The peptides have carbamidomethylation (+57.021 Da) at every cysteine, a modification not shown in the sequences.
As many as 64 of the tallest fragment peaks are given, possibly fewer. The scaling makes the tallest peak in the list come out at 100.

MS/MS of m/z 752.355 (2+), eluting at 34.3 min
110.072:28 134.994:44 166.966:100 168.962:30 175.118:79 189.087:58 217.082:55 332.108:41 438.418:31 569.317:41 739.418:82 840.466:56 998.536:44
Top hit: SEDSSGTTGLSGLHR - firm
Chemical formula: C59H98N20O26; Calculated monoisotopic mass: 1502.6961 Da; Matched intensity: 70%; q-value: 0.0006; Species: Mus musculus; Observed mass: 1502.695 Da
Peak assignments: 110.072 [imm. H], 175.118 [y1], 189.087 [a2], 217.082 [b2], 332.108 [b3], 569.317 [y5], 739.418 [y7], 840.466 [y8], 998.536 [y10]

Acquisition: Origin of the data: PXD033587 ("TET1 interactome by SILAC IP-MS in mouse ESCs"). Organism: Mus musculus. FLAG immunoprecipitation, SDS elution, SDS-PAGE with 5-7 gel slices per lane, trypsin digestion; nano reverse-phase C18 LC, LTQ-Orbitrap Velos with CID; SILAC light versus heavy (Lys6 or Lys8/Arg10) label swap. Sample conditions: material: embryonic stem cells; silac mix: Tet1 FLAG IP (light) vs empty vector IP (heavy). The protease used was trypsin. Tandem mass spectra were obtained on LTQ Orbitrap Velos by means of HCD fragmentation.